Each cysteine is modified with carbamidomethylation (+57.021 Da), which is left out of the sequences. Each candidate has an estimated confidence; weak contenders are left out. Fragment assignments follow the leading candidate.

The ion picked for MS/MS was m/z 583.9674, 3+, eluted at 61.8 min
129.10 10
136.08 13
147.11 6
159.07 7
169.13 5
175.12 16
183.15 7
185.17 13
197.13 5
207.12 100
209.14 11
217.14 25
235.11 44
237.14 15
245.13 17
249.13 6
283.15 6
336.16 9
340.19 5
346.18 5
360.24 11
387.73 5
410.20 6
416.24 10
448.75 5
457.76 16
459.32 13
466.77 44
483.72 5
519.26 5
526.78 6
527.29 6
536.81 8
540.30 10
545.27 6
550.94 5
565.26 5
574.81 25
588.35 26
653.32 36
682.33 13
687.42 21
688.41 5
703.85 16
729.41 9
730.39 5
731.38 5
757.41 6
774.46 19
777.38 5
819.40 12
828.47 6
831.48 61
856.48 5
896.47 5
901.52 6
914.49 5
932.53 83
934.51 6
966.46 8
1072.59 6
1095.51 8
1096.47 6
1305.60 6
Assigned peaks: 175.12 (y1), 519.26 (y4), 682.33 (y5), 819.40 (y6), 410.20 (y6^2), 966.46 (y7), 483.72 (y7^2), 1095.51 (y8), 653.32 (y10^2), 703.85 (y11^2), 777.38 (y12^2), 197.13 (b2), 169.13 (a2), 136.08 (imm Y)
Rank 1: VPFTPIEFHYENTR [0.99]
Monoisotopic mass: 1748.8522 Da
Explained intensity: 17%
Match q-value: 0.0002
Protein's organism: Homo sapiens
Termini: one end was not made by the enzyme
Order not fixed by the main ion series: V1-P2, P5-I6, E11-T13

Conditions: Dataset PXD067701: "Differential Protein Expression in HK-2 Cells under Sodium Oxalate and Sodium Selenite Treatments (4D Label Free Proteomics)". Taxon: Homo sapiens. Experimental condition: strain: HK-2; material: cells; treatment: sodium oxalate. Peptides were generated by digestion with trypsin. Spectra were acquired by HCD fragmentation; the instrument was Q Exactive.